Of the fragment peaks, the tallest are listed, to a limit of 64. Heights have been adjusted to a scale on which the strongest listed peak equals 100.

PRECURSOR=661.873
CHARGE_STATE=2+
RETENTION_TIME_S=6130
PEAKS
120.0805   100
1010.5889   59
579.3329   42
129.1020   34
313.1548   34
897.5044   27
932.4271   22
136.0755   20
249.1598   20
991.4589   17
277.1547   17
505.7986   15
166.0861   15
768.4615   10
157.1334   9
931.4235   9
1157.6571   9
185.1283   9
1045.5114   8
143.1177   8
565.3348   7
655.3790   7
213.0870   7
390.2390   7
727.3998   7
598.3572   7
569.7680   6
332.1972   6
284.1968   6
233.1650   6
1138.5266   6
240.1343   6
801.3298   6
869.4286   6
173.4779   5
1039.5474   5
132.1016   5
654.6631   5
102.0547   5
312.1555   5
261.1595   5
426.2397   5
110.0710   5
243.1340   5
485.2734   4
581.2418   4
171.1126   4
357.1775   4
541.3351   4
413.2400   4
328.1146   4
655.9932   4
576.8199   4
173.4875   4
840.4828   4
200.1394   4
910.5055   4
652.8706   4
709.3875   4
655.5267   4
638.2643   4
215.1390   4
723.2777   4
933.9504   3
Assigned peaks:
- 166.0861: y1 +F
- 313.1548: y2 +F
- 426.2397: y3 +L
- 910.5055: y7
- 1039.5474: y8 +E
- 576.8199: y9^2+ +I
- 171.1126: b2 +GL
- 284.1968: b3 +I
- 413.2400: b4 +E
- 541.3351: b5 +K
- 655.3790: b6 +N
- 768.4615: b7 +I
- 897.5044: b8 +E
- 1010.5889: b9 +L
- 505.7986: b9^2+
- 1157.6571: b10 +F
- 579.3329: b10^2+
- 143.1177: a2
- 652.8706: precursor-H2O^2+
- 215.1390: int IE-CO
- 233.1650: int LF-CO
- 243.1340: int IE
- 261.1595: int LF
- 357.1775: int NIE
- 485.2734: int IEKN
- 102.0547: Imm-E
- 120.0805: Imm-F
Best candidate: GLIEKNIELFF (high, 99%)
Modified residues: none | Calculated monoisotopic mass: 1321.7282 Da | Residues whose order the peaks leave open: G1-L2

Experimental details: Organism: Homo sapiens. Protease: none. The measurements used Orbitrap Fusion as the mass spectrometer and HCD for fragmentation.